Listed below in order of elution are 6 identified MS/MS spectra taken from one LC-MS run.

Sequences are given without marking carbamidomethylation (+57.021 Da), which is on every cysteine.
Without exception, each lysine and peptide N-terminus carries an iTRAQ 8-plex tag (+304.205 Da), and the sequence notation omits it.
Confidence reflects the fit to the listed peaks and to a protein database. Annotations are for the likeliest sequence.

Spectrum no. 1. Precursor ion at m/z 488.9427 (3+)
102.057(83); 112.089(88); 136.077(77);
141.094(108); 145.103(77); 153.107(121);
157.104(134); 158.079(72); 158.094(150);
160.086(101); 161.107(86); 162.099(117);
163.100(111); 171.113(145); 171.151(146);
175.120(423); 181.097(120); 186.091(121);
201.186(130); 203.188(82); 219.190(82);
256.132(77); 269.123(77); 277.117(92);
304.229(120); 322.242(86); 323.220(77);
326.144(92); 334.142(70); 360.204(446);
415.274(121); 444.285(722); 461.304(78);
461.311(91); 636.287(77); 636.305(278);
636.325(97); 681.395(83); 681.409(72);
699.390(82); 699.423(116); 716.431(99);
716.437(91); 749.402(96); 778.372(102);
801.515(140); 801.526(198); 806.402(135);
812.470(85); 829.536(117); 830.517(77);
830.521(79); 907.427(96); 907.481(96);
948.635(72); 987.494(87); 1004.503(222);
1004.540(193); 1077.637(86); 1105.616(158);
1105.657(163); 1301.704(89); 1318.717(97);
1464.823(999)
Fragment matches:
m/z 175.120: y1 +R
m/z 360.204: y3 +GQ
m/z 636.305: y5 +FE
m/z 749.402: y6 +L
m/z 806.402: y7 +G
m/z 907.481: y8 +T
m/z 1004.503: y9 +P
m/z 461.311: b1 +R
m/z 716.437: b4 +PTG
m/z 1105.616: b7 +LFE
m/z 158.094: y1-NH3
m/z 987.494: y9-NH3
m/z 699.423: b4-NH3
m/z 1077.637: a7
m/z 1464.823: precursor
m/z 334.142: internal FEG
ID: RPTGLFEGQR [high]

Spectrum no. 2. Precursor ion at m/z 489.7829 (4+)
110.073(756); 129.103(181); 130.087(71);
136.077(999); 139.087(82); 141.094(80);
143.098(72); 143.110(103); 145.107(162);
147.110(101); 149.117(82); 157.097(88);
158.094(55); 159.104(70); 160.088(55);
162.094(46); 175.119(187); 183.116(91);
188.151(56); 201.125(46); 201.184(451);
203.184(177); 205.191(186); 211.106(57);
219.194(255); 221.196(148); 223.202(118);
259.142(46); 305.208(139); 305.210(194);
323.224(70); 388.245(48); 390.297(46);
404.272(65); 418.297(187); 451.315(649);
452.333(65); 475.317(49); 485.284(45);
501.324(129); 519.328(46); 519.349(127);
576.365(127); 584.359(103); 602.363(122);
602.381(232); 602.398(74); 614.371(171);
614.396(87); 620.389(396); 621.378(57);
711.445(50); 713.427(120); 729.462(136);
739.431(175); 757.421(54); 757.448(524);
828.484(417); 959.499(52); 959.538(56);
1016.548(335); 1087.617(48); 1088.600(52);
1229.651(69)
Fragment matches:
m/z 451.315: y1 +K
m/z 614.371: y2 +Y
m/z 418.297: b1 +L
m/z 519.349: b2 +T
m/z 620.389: b3 +T
m/z 757.448: b4 +H
m/z 828.484: b5 +A
m/z 959.538: b6 +M
m/z 1016.548: b7 +G
m/z 1229.651: b9 +VN
m/z 501.324: b2-H2O
m/z 602.381: b3-H2O
m/z 739.431: b4-H2O
m/z 390.297: a1
m/z 485.284: precursor-H2O^4
m/z 129.103: internal GV-CO
m/z 157.097: internal GV
m/z 110.073: imm H
m/z 136.077: imm Y
m/z 305.210: cleaved tag
ID: LTTHAMGVNIYK [high]

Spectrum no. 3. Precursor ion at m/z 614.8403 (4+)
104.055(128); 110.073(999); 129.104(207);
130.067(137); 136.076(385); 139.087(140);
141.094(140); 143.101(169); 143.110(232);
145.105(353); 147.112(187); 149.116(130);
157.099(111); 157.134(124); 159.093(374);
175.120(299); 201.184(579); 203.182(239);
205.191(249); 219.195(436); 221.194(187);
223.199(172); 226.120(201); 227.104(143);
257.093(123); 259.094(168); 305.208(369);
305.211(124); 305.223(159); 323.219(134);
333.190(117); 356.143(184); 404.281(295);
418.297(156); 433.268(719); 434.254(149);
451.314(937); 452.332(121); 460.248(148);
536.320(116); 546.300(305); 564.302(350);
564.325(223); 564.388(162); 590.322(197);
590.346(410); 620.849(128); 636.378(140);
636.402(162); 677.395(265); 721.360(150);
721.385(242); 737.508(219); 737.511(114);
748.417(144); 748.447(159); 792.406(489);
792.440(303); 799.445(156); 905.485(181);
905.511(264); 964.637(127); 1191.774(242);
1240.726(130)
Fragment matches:
m/z 175.120: y1 +R
m/z 333.190: y3 +AS
m/z 546.300: y5 +NV
m/z 737.511: b1 +K
m/z 1240.726: b5
m/z 620.849: b5^2
m/z 677.395: b6^2 +I
m/z 136.076: imm Y
m/z 159.093: imm W
m/z 305.211: cleaved tag
ID: KPQYDIWGNTVNVASR [fairly high]
Another precursor seems to contribute: VADMALHYANK (3+), giving b3 590.346, y3 636.402, b4 721.385, b6 905.511

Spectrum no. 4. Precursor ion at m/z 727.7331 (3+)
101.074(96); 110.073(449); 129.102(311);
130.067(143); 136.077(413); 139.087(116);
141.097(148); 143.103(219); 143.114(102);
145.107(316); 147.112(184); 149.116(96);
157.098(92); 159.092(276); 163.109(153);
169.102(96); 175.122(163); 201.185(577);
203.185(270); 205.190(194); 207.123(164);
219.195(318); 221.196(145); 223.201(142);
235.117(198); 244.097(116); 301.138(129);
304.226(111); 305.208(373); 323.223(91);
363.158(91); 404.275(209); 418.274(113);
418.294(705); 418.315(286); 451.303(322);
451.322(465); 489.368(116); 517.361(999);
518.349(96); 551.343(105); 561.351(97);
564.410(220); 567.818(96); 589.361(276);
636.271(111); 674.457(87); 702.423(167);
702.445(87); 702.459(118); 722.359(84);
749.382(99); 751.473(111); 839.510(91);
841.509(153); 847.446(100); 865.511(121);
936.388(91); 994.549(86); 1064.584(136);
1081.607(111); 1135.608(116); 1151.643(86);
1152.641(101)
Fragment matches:
m/z 451.322: y1 +K
m/z 404.275: b1 +V
m/z 589.361: b3 +AN
m/z 702.445: b4 +L
m/z 839.510: b5 +H
m/z 110.073: imm H
ID: VANLHFPNQFEEK [fairly high]

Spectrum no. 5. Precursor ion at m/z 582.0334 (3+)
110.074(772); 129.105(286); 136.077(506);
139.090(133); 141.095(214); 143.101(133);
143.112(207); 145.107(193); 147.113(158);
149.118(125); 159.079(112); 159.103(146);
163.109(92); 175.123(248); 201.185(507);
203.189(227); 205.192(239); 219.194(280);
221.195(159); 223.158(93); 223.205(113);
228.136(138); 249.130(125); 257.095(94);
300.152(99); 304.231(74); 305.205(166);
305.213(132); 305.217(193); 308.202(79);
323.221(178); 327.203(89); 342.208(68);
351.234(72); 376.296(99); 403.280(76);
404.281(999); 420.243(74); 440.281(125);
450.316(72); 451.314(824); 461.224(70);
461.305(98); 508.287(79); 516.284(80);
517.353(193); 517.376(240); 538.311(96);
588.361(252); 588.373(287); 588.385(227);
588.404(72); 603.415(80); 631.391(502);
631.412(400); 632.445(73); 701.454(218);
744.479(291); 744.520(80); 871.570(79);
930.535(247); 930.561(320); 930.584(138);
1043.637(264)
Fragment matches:
m/z 451.314: y1 +K
m/z 588.373: y2 +H
m/z 701.454: y3 +L
m/z 351.234: y3^2
m/z 871.570: y5 +GL
m/z 404.281: b1 +V
m/z 631.412: b3 +IN
m/z 744.479: b4 +I
m/z 930.561: b6 +EG
m/z 1043.637: b7 +L
m/z 603.415: a3
m/z 110.074: imm H
m/z 305.213: cleaved tag
ID: VINIEGLLHK [high]

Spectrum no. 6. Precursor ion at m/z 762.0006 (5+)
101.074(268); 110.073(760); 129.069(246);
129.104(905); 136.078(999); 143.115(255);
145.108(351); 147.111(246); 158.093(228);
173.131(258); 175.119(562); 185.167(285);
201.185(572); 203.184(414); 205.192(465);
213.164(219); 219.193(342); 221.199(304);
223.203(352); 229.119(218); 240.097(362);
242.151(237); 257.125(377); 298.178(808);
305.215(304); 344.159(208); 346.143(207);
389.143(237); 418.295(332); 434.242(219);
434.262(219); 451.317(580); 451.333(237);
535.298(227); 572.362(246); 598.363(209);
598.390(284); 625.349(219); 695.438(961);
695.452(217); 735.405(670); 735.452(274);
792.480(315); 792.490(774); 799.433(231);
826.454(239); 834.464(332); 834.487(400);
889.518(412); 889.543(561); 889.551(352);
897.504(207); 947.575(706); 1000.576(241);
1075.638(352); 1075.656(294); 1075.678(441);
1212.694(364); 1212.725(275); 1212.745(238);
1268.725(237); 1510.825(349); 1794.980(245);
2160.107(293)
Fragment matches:
m/z 451.317: y1 +K
m/z 598.390: y2 +F
m/z 695.438: y3 +P
m/z 792.490: y4 +P
m/z 889.543: y5 +P
m/z 434.262: b1 +E
m/z 535.298: b2 +T
m/z 1268.725: b5 +WKD
m/z 1510.825: b7 +LE
m/z 799.433: b8^2 +S
m/z 2160.107: b13
m/z 1000.576: y6-NH3
m/z 826.454: b9-NH3^2
m/z 305.215: cleaved tag
ID: ETWKDLESAQFSELQMEQQPPPFK [fairly high]

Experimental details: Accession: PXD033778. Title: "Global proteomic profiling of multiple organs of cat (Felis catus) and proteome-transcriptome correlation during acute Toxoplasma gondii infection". Organism: Felis catus. Recorded for this sample: time: 7 days post-infection. The proteins had been digested by trypsin. Measured on TripleTOF 5600.